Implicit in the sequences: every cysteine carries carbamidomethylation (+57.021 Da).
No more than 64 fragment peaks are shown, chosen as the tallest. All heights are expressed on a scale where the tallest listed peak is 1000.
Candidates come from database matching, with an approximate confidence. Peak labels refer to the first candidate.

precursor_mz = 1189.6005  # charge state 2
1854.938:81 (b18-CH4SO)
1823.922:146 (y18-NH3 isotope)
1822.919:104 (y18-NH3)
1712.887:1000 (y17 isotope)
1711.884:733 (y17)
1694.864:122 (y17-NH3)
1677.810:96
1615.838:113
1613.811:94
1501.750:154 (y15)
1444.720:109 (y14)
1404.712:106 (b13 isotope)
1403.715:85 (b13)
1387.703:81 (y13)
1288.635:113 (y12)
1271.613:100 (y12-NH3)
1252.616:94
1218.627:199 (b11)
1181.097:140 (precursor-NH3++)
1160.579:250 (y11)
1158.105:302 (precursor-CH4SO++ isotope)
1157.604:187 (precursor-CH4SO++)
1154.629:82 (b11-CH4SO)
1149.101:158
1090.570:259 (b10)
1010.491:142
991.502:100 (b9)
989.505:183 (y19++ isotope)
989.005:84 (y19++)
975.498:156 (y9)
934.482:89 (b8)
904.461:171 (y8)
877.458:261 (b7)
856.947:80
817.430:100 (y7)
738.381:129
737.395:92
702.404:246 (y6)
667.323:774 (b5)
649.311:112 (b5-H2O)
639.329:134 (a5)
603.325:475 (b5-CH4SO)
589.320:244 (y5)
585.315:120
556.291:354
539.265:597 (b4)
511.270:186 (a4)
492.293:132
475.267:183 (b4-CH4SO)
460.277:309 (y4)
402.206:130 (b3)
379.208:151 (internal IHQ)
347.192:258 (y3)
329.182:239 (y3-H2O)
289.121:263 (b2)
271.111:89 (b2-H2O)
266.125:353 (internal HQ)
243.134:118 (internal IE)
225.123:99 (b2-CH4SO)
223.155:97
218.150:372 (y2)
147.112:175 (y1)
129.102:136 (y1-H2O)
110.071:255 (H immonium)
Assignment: [Acetyl]-VM[Oxidation]IHQPLGGVQGQASDIEIEAK - good, 90%
Mods: acetylation on the N-terminus and oxidation on M2; Elemental formula: C102H168N28O35S; Calculated monoisotopic mass: 2377.1948 Da; Precursor mass error: -3.5 ppm; Intensity explained: 87%; Bonds covered: 18 of 21; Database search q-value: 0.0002; Order not shown by the fragments: V1-M2, P6-L7, G12-Q13

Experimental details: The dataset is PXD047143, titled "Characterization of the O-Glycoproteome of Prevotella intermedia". The sample was taken from Prevotella intermedia ATCC 25611 = DSM 20706. Conditions of this sample: strain: ATCC 25611. The proteins had been digested by trypsin. Acquired on Orbitrap Fusion Lumos with HCD.